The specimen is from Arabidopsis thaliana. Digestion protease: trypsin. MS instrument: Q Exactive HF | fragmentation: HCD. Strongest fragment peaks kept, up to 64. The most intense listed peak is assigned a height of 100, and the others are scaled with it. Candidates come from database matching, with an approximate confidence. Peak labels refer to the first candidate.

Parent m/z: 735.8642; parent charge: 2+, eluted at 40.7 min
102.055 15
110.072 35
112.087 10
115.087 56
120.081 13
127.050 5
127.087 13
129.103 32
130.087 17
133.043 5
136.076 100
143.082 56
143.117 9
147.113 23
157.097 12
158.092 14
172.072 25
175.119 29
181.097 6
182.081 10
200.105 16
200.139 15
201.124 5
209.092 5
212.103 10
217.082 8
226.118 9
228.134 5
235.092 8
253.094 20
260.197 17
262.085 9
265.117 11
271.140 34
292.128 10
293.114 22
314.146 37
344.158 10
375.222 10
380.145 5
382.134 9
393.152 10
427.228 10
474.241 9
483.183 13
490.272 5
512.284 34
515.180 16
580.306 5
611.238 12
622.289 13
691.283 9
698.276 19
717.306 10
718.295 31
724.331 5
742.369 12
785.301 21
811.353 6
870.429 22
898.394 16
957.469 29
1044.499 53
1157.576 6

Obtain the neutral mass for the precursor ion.
1469.714 Da, calculated as (m/z − 1.00728) × 2.

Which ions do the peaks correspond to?
102.055 = immonium E; 110.072 = immonium H; 115.087 = a1; 129.103 = y1-H2O; 130.087 = y1-NH3; 143.082 = b1; 147.113 = y1; 200.105 = b2; 260.197 = y2; 314.146 = b3; 375.222 = y3; 382.134 = internal EHD; 427.228 = b4; 483.183 = internal TEHD; 512.284 = y4; 742.369 = y6; 870.429 = y8; 957.469 = y9; 1044.499 = y10; 1157.576 = y11

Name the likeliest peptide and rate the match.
{"(+43.01)-VGNLSSGATEHDIK": 0.85}

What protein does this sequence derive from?
Binding partner of ACD11 1 (BPA1, Q9LFD5), residues 10 to 23 (shared; other genes: 2).

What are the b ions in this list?
b1, b2, b3 and b4.